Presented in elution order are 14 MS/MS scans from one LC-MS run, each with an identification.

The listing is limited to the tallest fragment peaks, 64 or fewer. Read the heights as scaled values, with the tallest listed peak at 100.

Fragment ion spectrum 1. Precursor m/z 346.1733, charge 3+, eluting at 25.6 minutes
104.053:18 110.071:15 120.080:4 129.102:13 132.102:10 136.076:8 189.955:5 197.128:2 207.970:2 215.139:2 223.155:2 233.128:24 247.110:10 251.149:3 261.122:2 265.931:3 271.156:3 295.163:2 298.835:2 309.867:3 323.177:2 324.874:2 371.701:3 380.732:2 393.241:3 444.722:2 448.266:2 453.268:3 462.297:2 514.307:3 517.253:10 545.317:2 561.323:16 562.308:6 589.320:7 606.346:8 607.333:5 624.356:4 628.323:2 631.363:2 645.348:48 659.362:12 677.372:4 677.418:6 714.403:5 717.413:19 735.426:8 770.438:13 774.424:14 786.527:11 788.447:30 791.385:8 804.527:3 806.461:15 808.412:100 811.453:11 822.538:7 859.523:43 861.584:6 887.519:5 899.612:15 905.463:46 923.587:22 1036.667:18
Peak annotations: 104.05 [imm M], 136.08 [imm Y], 247.11 [y2+], 323.18 [y5++], 444.72 [y7-NH3++], 448.27 [internal YKR], 517.25 [y4+], 545.32 [internal PYKR], 562.31 [internal YKRN], 628.32 [y5-NH3+], 645.35 [y5+], 659.36 [internal PYKRN], 791.39 [y6-NH3+], 808.41 [y6+], 905.46 [y7+]
Match: MPYKRNPM 99%
Elemental formula: C45H73N13O11S2
Precursor mass error: -1.3 ppm
Source protein: Adenylosuccinate lyase (ADSL, P30566)
Organism: Homo sapiens
Residues whose order the peaks leave open: R5-N6, P7-M8

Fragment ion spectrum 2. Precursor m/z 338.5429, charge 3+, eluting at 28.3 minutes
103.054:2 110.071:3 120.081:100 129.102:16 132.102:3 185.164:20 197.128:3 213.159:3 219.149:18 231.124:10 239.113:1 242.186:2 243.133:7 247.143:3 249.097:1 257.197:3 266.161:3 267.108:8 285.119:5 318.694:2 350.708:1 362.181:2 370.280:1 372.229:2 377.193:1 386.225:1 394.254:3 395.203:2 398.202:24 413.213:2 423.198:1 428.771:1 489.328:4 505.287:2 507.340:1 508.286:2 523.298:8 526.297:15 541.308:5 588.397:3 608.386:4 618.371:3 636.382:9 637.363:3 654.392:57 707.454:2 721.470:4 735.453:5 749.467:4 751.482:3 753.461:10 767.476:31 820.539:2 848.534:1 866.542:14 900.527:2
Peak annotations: 110.07 [imm H], 120.08 [imm F], 132.10 [y1+], 185.16 [internal VI-CO], 213.16 [internal VI], 219.15 [a2+], 239.11 [internal HE-CO], 242.19 [internal IK], 243.13 [y2-H2O+], 247.14 [b2+], 249.10 [internal HE-H2O], 257.20 [internal KK], 266.16 [internal KH], 267.11 [internal HE], 318.69 [y5-H2O++], 370.28 [internal IKK], 377.19 [internal KHE-H2O], 394.25 [internal KKH], 395.20 [internal KHE], 398.20 [y3+], 507.34 [internal IKKH], 508.29 [y4-H2O+], 523.30 [internal KKHE], 526.30 [y4+], 636.38 [y5-H2O+], 637.36 [y5-NH3+], 654.39 [y5+], 749.47 [y6-H2O+], 767.48 [y6+], 848.53 [y7-H2O+], 866.54 [y7+]
Match: FVIKKHEL 99%
Elemental formula: C49H80N12O11
Precursor mass error: -0.1 ppm
Source protein: General transcription factor II-I (GTF2I, P78347)
Organism: Homo sapiens
Residues whose order the peaks leave open: H6-E7

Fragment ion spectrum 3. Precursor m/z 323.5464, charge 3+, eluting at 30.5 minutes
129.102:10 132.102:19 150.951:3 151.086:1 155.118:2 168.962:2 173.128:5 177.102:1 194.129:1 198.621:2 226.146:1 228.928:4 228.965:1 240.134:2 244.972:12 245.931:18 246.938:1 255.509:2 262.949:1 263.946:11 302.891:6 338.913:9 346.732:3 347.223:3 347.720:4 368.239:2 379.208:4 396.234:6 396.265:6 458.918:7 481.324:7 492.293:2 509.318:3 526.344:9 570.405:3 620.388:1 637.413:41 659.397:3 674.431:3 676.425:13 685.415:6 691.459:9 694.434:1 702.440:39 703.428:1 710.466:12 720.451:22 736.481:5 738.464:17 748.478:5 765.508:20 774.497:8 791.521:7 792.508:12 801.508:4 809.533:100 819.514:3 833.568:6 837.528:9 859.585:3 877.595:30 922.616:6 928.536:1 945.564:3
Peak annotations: 132.10 [y1+], 198.62 [b3++], 240.13 [b2+], 368.24 [a3+], 379.21 [b3-NH3+], 396.23 [b3+], 481.32 [a4+], 492.29 [b4-NH3+], 509.32 [b4+], 620.39 [b5-NH3+], 637.41 [b5+], 710.47 [a6+], 720.45 [b6-H2O+], 738.46 [b6+], 809.53 [a7+], 819.51 [b7-H2O+], 837.53 [b7+]
Match: [Gln->pyro-Glu]-QKRLKTVL 99%
Elemental formula: C44H81N13O11
Precursor mass error: -0.5 ppm
Source protein: Caprin-1 (CAPRIN1, Q14444)
Organism: Homo sapiens
Residues whose order the peaks leave open: Q1-K2

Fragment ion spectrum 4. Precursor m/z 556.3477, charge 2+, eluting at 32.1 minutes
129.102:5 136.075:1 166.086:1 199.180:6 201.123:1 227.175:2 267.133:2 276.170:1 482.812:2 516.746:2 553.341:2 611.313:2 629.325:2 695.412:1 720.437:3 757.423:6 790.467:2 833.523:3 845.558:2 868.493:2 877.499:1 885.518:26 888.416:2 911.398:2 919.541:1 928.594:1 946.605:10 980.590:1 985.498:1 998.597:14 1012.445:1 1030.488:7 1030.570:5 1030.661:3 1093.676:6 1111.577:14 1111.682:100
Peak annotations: 166.09 [y1+], 199.18 [a2+], 227.18 [b2+], 267.13 [y2+], 611.31 [y5-H2O+], 629.33 [y5+], 757.42 [y6+], 845.56 [b7+], 868.49 [y7-NH3+], 885.52 [y7+], 928.59 [b8-H2O+], 946.61 [b8+], 980.59 [y8-H2O+], 998.60 [y8+], 1111.68 [p+]
Match: ILKKKSFTF 99%
Elemental formula: C55H90N12O12
Precursor mass error: +0.7 ppm
Source protein: Pyridine nucleotide-disulfide oxidoreductase domain-containing protein 1 (PYROXD1, Q8WU10)
Organism: Homo sapiens
Residues whose order the peaks leave open: K5-F7

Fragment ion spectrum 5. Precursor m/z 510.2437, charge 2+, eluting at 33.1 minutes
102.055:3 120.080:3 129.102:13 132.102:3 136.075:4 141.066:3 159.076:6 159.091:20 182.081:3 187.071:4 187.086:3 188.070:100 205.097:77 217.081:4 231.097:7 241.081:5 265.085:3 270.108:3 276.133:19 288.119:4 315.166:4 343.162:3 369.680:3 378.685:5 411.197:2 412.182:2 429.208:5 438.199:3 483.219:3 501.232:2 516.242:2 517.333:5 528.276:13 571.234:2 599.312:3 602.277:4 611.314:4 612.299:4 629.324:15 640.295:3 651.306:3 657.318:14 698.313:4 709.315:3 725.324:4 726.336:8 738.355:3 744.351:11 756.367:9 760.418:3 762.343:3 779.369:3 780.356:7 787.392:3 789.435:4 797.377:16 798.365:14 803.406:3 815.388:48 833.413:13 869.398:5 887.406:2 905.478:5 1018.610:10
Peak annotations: 102.06 [imm E], 159.08 [a2+], 159.09 [imm W], 187.07 [b2+], 187.09 [y1-H2O+], 205.10 [y1+], 217.08 [internal ES], 270.11 [internal ESA-H2O], 276.13 [y2+], 288.12 [internal ESA], 315.17 [b3+], 343.16 [internal NVE], 411.20 [b4-H2O+], 412.18 [b4-NH3+], 429.21 [b4+], 501.23 [p-H2O++], 528.28 [b5+], 629.32 [a6+], 640.30 [b6-NH3+], 657.32 [b6+], 726.34 [b7-H2O+], 744.35 [b7+], 787.39 [a8+], 797.38 [b8-H2O+], 798.37 [b8-NH3+], 815.39 [b8+], 833.41 [y7+]
Match: GEKNVESAW 99%
Elemental formula: C44H66N12O16
Precursor mass error: +0.9 ppm
Source protein: Protein SHQ1 homolog (SHQ1, Q6PI26)
Organism: Homo sapiens
Residues whose order the peaks leave open: G1-E2

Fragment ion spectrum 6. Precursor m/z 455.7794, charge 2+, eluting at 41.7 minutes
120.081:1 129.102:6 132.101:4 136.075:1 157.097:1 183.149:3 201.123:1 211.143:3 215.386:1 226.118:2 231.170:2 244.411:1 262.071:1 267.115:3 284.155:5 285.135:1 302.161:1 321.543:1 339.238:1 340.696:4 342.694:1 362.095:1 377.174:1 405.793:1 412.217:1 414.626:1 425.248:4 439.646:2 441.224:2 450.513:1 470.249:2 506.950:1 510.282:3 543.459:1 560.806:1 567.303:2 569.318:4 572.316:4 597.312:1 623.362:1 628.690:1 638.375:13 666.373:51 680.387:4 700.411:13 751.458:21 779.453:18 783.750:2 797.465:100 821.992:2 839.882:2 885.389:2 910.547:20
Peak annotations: 120.08 [imm F], 129.10 [internal GV-CO], 132.10 [y1+], 157.10 [internal GV], 183.15 [a2+], 211.14 [b2+], 231.17 [y2+], 285.14 [internal FH], 339.24 [b3+], 340.70 [b6++], 425.25 [y4+], 441.22 [internal FHGV], 470.25 [internal KFHG], 510.28 [internal PKFH], 567.30 [internal PKFHG], 572.32 [y5+], 623.36 [b5+], 666.37 [internal PKFHGV], 680.39 [b6+], 700.41 [y6+], 751.46 [a7+], 779.45 [b7+], 797.47 [y7+], 910.55 [p+]
Match: LPKFHGVL 99%
Elemental formula: C45H71N11O9
Precursor mass error: +0.7 ppm
Source protein: DNA-dependent protein kinase catalytic subunit (PRKDC, P78527)
Organism: Homo sapiens
Residues whose order the peaks leave open: none

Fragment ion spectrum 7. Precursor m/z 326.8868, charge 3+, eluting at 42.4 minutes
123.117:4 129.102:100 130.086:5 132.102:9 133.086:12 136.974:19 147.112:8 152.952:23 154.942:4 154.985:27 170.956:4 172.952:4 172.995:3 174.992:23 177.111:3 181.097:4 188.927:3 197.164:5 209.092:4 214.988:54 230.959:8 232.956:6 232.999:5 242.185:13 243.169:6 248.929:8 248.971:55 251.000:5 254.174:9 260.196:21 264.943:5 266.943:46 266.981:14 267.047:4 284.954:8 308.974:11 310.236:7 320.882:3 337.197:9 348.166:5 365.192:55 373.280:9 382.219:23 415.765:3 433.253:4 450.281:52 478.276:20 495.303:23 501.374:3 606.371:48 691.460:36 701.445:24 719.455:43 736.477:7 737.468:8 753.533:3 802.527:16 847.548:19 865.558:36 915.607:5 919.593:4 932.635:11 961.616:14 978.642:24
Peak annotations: 132.10 [y1+], 181.10 [a2+], 209.09 [b2+], 242.19 [y2-H2O+], 243.17 [y2-NH3+], 260.20 [y2+], 320.88 [p-H2O+++], 337.20 [a3+], 348.17 [b3-NH3+], 365.19 [b3+], 373.28 [y3+], 415.77 [b7-NH3++], 450.28 [a4+], 478.28 [b4+], 501.37 [y4+], 606.37 [b5+], 691.46 [a6+], 701.45 [b6-H2O+], 719.46 [b6+], 753.53 [y6-NH3+], 847.55 [b7+], 978.64 [p+]
Match: [Gln->pyro-Glu]-QPRIKLKL 99%
Elemental formula: C46H83N13O10
Precursor mass error: -0.0 ppm
Source protein: Death-associated protein kinase 1 (DAPK1, P53355)
Organism: Homo sapiens
Residues whose order the peaks leave open: Q1-P2

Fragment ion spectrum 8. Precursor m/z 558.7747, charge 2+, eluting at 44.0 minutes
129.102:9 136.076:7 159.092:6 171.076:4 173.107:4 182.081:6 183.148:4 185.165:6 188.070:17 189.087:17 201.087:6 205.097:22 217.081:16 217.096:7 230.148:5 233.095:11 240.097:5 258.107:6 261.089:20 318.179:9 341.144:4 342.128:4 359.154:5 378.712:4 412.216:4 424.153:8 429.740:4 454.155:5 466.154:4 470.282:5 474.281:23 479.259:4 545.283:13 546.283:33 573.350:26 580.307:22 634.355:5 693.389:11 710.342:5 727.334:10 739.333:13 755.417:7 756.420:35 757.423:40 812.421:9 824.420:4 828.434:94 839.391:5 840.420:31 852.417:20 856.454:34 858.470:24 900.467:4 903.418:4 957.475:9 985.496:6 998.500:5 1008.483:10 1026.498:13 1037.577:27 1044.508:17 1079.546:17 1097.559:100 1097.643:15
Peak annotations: 136.08 [imm Y], 205.10 [y2-H2O+], 233.10 [a2+], 261.09 [b2+], 424.15 [b3+], 479.26 [y4+], 580.31 [y5+], 693.39 [y6+], 856.45 [y7+], 985.50 [y8+]
Match: MEYITKQGF 90%
Elemental formula: C51H77N11O15S
Precursor mass error: +2.4 ppm
Source protein: BTB/POZ domain-containing protein KCTD6 (KCTD6, Q8NC69)
Organism: Homo sapiens
Residues whose order the peaks leave open: K6-F9

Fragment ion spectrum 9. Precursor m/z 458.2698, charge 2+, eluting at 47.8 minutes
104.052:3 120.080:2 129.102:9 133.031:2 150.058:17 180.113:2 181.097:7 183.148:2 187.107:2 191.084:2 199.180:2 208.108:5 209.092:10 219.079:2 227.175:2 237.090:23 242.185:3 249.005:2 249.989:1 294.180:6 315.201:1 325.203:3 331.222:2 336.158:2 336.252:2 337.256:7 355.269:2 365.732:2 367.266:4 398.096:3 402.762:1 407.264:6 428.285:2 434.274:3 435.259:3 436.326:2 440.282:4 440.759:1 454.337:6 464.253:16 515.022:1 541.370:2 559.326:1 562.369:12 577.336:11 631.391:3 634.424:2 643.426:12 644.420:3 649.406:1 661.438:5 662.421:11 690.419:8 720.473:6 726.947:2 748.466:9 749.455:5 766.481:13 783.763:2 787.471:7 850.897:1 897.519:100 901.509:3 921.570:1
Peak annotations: 104.05 [imm M], 150.06 [y1+], 187.11 [internal VS], 199.18 [internal LL-CO], 208.11 [b2-H2O+], 209.09 [b2-NH3+], 219.08 [y2-H2O+], 227.18 [internal LL], 237.09 [y2+], 242.19 [internal LK], 315.20 [internal KVS], 331.22 [b6-H2O++], 336.16 [y3+], 355.27 [internal LLK], 428.29 [internal LKVS], 434.27 [b4-H2O+], 435.26 [b4-NH3+], 454.34 [internal LLKV], 464.25 [y4+], 559.33 [y5-H2O+], 562.37 [b5-H2O+], 577.34 [y5+], 661.44 [b6-H2O+], 662.42 [b6-NH3+], 690.42 [y6+], 748.47 [b7-H2O+], 749.46 [b7-NH3+], 766.48 [b7+], 787.47 [y7+]
Match: QPLLKVSM 99%
Elemental formula: C41H74N10O11S
Precursor mass error: -1.0 ppm
Source protein: Fanconi anemia group I protein (FANCI, Q9NVI1)
Organism: Homo sapiens
Residues whose order the peaks leave open: none

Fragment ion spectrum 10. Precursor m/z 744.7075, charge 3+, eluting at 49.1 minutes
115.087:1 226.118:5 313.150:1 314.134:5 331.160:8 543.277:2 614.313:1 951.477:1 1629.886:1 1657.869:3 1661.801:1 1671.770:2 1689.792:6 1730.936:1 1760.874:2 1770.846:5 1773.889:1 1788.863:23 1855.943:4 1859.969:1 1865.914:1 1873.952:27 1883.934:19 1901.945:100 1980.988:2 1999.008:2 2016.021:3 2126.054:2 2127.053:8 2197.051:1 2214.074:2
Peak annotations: 226.12 [internal PQ], 313.15 [y3-H2O+], 314.13 [y3-NH3+], 331.16 [y3+], 951.48 [b15++], 1661.80 [a13+], 1671.77 [b13-H2O+], 1689.79 [b13+], 1730.94 [y14+], 1760.87 [a14+], 1770.85 [b14-H2O+], 1788.86 [b14+], 1859.97 [y15+], 1873.95 [a15+], 1883.93 [b15-H2O+], 1901.95 [b15+], 1980.99 [b16-H2O+], 1999.01 [b16+], 2127.05 [b17+]
Match: EDQEHTYRVVRFEVIPQS 90%
Elemental formula: C98H150N28O32
Precursor mass error: +1.6 ppm
Source protein: Transmembrane 9 superfamily member 4 (TM9SF4, Q92544)
Organism: Homo sapiens
Residues whose order the peaks leave open: E1-Q3, H5-E13

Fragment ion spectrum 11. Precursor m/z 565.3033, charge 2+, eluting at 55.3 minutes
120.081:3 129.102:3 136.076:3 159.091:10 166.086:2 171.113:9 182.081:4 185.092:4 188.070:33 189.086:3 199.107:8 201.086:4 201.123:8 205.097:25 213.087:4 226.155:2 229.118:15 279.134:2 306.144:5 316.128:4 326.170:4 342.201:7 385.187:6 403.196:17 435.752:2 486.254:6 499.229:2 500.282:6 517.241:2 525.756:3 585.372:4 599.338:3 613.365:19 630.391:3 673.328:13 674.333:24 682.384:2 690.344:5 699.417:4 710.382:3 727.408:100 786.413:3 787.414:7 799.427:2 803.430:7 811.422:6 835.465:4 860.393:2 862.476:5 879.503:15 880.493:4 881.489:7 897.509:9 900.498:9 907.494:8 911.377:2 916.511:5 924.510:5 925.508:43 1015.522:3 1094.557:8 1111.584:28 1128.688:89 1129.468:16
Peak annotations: 159.09 [imm W], 205.10 [y1+], 306.14 [y2+], 385.19 [y3-H2O+], 403.20 [y3+], 499.23 [y4-H2O+], 500.28 [b4+], 517.24 [y4+], 585.37 [a5+], 613.37 [b5+], 699.42 [a6+], 710.38 [b6-NH3+], 727.41 [b6+], 897.51 [a8+], 907.49 [b8-H2O+], 925.51 [b8+]
Match: RETLLNPTW 99%
Elemental formula: C51H80N14O15
Precursor mass error: -0.6 ppm
Source protein: Uromodulin-like 1 (UMODL1, Q5DID0)
Organism: Homo sapiens
Residues whose order the peaks leave open: R1-L4

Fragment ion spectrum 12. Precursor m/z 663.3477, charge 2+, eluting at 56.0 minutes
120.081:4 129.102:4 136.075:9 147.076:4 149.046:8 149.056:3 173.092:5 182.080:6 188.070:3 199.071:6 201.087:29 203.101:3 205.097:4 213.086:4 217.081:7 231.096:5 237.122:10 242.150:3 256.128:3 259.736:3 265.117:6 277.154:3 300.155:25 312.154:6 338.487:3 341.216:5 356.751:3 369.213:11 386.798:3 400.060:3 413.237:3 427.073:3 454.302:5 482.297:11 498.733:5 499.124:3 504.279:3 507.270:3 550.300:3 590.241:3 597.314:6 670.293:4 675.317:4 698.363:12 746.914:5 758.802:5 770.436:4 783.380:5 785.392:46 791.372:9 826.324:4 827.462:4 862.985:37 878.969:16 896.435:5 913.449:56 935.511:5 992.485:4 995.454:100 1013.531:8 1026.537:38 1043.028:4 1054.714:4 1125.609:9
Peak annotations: 120.08 [imm F], 173.09 [a2+], 201.09 [b2+], 300.16 [b3+], 341.22 [internal VLQ], 413.24 [b4+], 507.27 [b9++], 597.31 [y4+], 698.36 [y5+], 785.39 [y6+], 896.44 [y7-NH3+], 913.45 [y7+], 1013.53 [b9+], 1026.54 [y8+], 1125.61 [y9+]
Match: AEVLQSTQRFF 99%
Elemental formula: C60H92N16O18
Precursor mass error: +2.5 ppm
Source protein: Protein PRRC2C (PRRC2C, Q9Y520)
Organism: Homo sapiens
Residues whose order the peaks leave open: A1-E2, Q8-R9

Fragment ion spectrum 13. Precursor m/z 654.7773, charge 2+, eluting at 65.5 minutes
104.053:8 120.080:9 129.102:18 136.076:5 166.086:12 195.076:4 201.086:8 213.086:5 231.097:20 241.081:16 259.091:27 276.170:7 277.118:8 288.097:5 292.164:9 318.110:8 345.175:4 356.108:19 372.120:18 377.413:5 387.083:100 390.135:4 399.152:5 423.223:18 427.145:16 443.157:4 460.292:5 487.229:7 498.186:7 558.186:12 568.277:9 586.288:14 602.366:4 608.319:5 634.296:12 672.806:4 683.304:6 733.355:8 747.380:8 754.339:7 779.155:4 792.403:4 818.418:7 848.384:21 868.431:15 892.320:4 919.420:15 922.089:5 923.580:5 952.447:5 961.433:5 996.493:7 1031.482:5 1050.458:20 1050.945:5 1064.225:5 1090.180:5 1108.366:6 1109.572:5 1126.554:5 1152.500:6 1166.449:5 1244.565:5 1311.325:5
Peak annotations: 104.05 [imm M], 120.08 [imm F], 136.08 [imm Y], 166.09 [y1+], 231.10 [a2+], 241.08 [b2-H2O+], 259.09 [b2+], 277.12 [y2-H2O+], 318.11 [internal MAD], 372.12 [b3-H2O+], 390.14 [b3+], 423.22 [y3+], 443.16 [b4-H2O+], 558.19 [b5-H2O+], 568.28 [y4-H2O+], 586.29 [y4+], 733.36 [y5+], 848.38 [y6+], 919.42 [y7+], 1050.46 [y8+]
Match: EEMADFYKEF 99%
Elemental formula: C60H81N11O20S
Precursor mass error: +1.6 ppm
Source protein: Cytochrome c oxidase assembly factor 8 (COA8, Q96IL0)
Organism: Homo sapiens
Residues whose order the peaks leave open: K8-E9

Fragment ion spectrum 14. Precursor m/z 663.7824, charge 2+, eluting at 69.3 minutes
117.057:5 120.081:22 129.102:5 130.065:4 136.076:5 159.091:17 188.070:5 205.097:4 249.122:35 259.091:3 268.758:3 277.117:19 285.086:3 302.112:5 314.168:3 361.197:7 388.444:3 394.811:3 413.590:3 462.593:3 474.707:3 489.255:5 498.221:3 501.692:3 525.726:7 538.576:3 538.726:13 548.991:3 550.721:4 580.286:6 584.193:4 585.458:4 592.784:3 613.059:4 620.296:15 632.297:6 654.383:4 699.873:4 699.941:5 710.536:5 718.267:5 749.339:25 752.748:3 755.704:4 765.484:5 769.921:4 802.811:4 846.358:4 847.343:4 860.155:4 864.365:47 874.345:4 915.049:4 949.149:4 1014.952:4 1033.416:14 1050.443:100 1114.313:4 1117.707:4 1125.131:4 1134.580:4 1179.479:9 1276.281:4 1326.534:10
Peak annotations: 120.08 [imm F], 159.09 [imm W], 205.10 [y1+], 249.12 [a2+], 277.12 [b2+], 302.11 [internal WD], 361.20 [y2+], 489.26 [y3+], 525.73 [y7++], 620.30 [y4+], 749.34 [y5+], 846.36 [y6-H2O+], 847.34 [y6-NH3+], 864.37 [y6+], 1033.42 [y7-NH3+], 1050.44 [y7+], 1179.48 [y8+]
Match: FEWDEMQRW 99%
Elemental formula: C61H79N15O17S
Precursor mass error: +0.3 ppm
Source protein: Sorting nexin-27 (SNX27, Q96L92)
Organism: Homo sapiens
Residues whose order the peaks leave open: none

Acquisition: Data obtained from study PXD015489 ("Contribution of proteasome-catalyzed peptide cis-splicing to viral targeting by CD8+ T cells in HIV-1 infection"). Organism of origin: Homo sapiens. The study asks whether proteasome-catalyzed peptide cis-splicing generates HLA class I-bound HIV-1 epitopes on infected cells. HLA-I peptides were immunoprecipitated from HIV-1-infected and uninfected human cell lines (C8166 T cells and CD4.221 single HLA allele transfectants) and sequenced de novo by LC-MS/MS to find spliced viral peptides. Measurement was carried out with no protease digestion. Data were collected on Orbitrap Fusion Lumos.